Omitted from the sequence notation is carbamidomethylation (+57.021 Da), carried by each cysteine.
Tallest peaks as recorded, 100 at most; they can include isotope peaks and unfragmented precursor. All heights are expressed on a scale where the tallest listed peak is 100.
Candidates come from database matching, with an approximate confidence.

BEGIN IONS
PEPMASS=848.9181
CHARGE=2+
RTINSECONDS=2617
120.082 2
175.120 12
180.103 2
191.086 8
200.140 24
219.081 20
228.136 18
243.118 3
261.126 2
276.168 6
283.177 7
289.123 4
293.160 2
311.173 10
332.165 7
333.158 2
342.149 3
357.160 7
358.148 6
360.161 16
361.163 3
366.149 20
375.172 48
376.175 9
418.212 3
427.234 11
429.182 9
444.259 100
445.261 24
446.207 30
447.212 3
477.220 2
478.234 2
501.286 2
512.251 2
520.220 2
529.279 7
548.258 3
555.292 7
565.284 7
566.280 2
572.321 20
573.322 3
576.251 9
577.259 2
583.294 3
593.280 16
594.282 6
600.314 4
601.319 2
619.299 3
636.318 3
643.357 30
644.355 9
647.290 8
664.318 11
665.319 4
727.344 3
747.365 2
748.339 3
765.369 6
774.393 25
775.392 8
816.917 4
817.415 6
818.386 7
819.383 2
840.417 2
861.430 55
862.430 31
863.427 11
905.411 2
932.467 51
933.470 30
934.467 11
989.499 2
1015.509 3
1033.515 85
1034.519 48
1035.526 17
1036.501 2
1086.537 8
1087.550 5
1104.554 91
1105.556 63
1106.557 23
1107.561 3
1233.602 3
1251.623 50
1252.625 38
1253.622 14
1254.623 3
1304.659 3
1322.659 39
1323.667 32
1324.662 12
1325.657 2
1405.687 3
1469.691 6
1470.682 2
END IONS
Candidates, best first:
1) NLM(ox)AFATASMAQPATR, very high, 99%
PTMs: oxidation on M3
Formula: C71H117N21O23S2
Calculated mass: 1695.8073 Da
Backbone bonds with an ion: 13 of 15
Protein: Ribonuclease P protein subunit p25 (RPP25, Q9BUL9)
Taxon: Homo sapiens
Neutral mass: 1695.822 Da
Assignments:
ion	m/z
y4	444.26
y11	1104.55
y10	1033.52
y11 isotope	1105.56
y8	861.43
y9	932.47
y12	1251.62
y10 isotope	1034.52
b3	375.17
y13	1322.66
y12 isotope	1252.63
y13 isotope	1323.67
y8 isotope	862.43
y6	643.36
b4	446.21
y9 isotope	933.47
y7	774.39
y4 isotope	445.26
a2	200.14
y11 2nd isotope	1106.56
int. M(ox)AF	366.15
y5	572.32
int. M(ox)A	219.08
b2	228.14
y10 2nd isotope	1035.53
b5	593.28
y12 2nd isotope	1253.62
y13 2nd isotope	1324.66
y1	175.12
y8 2nd isotope	863.43
b6	664.32
y9 2nd isotope	934.47
y4-17	427.23
b3-64	311.17
y6 isotope	644.36
b5-17	576.25
b3 isotope	376.18
b4-17	429.18
y11-18	1086.54
b6-17	647.29
y7 isotope	775.39
int. M(ox)A-28	191.09
int. LM(ox)A	332.17
b3-18	357.16
b5-64	529.28
b8-18	818.39
a5	565.28
y5-17	555.29
b7	765.37
prec-64(2+) isotope	817.42
b5 isotope	594.28
y14	1469.69
b3-17	358.15
y2	276.17
prec-64(2+)	816.92
b6 isotope	665.32
b6-64	600.31
b4 isotope	447.21
y5 isotope	573.32
y13-18	1304.66
y12 3rd isotope	1254.62
y12-18	1233.60
a4	418.21
y11 3rd isotope	1107.56
a6	636.32
b7-17	748.34
y10-18	1015.51
b6-64 isotope	601.32
y13 3rd isotope	1325.66
b8-18 isotope	819.38
b5-17 isotope	577.26
imm(F)	120.08

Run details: Material from Homo sapiens was analysed. Digestion: trypsin. The peptide ions were fragmented by HCD.